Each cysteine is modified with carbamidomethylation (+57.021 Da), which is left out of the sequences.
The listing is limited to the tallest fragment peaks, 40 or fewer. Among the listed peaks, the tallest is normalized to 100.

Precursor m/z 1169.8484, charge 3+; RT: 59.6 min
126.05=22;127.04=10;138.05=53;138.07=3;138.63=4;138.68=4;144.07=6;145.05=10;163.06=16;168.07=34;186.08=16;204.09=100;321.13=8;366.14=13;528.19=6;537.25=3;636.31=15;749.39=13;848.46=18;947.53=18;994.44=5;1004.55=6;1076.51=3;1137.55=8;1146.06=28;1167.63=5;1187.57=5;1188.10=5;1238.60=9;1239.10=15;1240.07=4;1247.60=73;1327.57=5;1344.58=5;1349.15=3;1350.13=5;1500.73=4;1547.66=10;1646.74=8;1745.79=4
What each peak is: [(1344.58, "y13"), (537.25, "b5"), (636.31, "b6"), (749.39, "b7"), (848.46, "b8"), (947.53, "b9"), (1004.55, "b10"), (1167.63, "b11"), (1500.73, "b14"), (1327.57, "y13-NH3"), (138.05, "ox HexNAc fragment"), (144.07, "ox HexNAc fragment"), (168.07, "ox HexNAc-2H2O"), (186.08, "ox HexNAc-H2O"), (204.09, "ox HexNAc"), (366.14, "ox HexHexNAc"), (528.19, "ox Hex2HexNAc"), (1146.06, "Y0^2+"), (1247.60, "Y1^2+"), (1349.15, "Y2^2+")]
Top hit: NLDHGVLVVGYGFEGANSN[+1216.4229]NSK
How sure: fairly confident
Mods: an N-glycan of composition HexNAc2Hex5 on N19
Calculated mass: 3506.5207 Da
Explained intensity: 73%
Bonds covered: 8 of 21
From protein: Cathepsin L2 (CTSV, O60911)
Position in protein: 274-295
Neutral mass: 3506.523 Da
Order not shown by the fragments: N1-G5, G12-E14, G15-K22

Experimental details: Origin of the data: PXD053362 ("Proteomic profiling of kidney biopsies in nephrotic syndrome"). Sample from Homo sapiens. The proteins were cleaved with trypsin. Measured on Orbitrap Exploris 480 (HCD).